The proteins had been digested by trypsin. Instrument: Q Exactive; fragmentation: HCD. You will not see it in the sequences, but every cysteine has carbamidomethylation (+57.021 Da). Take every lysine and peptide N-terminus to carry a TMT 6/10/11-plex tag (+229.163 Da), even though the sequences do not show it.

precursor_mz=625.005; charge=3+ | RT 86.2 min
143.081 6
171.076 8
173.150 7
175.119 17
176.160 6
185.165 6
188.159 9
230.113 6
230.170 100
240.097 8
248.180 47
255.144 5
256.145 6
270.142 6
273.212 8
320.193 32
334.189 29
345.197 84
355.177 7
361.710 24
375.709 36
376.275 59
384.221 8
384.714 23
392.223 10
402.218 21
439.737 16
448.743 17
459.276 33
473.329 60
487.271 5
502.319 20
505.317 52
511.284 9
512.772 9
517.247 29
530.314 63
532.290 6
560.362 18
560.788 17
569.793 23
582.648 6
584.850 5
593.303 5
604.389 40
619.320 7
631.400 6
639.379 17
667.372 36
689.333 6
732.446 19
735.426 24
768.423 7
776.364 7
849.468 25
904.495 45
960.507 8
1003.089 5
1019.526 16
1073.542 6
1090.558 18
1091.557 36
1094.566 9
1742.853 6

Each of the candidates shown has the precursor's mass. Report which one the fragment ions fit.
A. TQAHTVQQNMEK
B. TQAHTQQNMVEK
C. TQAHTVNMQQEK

Answer: B
How many b and y ions match? 11 for A, 14 for B and 8 for C.

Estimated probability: 99%
Fragment ions:
230.113 internal TQ
230.170 tag ion
334.189 b4^2
375.709 b5-H2O^2
376.275 y1
384.714 b5^2
439.737 b6-H2O^2
448.743 b6^2
459.276 b2
502.319 a3
505.317 y2
512.772 b7^2
530.314 b3
560.788 b8-H2O^2
569.793 b8^2
604.389 y3
639.379 a4
667.372 b4
735.426 y4
768.423 b5
849.468 y5
960.507 y6-NH3